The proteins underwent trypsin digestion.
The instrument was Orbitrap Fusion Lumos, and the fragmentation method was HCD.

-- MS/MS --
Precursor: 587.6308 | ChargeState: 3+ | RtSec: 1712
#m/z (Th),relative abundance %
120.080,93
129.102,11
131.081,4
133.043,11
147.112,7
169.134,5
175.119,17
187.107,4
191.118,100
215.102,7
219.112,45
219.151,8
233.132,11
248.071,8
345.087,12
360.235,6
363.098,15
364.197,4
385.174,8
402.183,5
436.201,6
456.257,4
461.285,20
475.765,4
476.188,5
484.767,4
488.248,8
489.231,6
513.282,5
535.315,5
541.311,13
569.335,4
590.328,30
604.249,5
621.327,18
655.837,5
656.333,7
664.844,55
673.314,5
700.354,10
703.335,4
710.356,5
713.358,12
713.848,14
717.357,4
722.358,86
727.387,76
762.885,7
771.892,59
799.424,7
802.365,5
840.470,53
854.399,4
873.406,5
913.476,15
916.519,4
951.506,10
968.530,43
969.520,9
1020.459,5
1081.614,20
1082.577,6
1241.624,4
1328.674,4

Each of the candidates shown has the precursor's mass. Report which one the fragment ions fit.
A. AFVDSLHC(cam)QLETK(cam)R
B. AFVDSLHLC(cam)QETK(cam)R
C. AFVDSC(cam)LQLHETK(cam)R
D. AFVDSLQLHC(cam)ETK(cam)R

The peptide is AFVDSC(cam)LQLHETK(cam)R (C).

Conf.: probable
Annotation: y1 175.119 | y2 360.235 | y3 461.285 | y4 590.328 | y5 727.387 | y5²⁺ 364.197 | y6 840.470 | y7 968.530 | y7²⁺ 484.767 | y8 1081.614 | y8²⁺ 541.311 | y9²⁺ 621.327 | y10 1328.674 | y10²⁺ 664.844 | y11²⁺ 722.358 | y12²⁺ 771.892 | b2 219.112 | y5-NH3 710.356 | y7-NH3 951.506 | y7-H2O²⁺ 475.765 | y10-H2O²⁺ 655.837 | y10-NH3²⁺ 656.333 | y11-H2O²⁺ 713.358 | y11-NH3²⁺ 713.848 | y12-H2O²⁺ 762.885 | a2 191.118 | int VD-CO 187.107 | int VD 215.102 | int SC(cam) 248.071 | int DSC(cam)-H2O 345.087 | int DSC(cam) 363.098 | int C(cam)LQ 402.183 | imm F 120.080 | imm C(cam) 133.043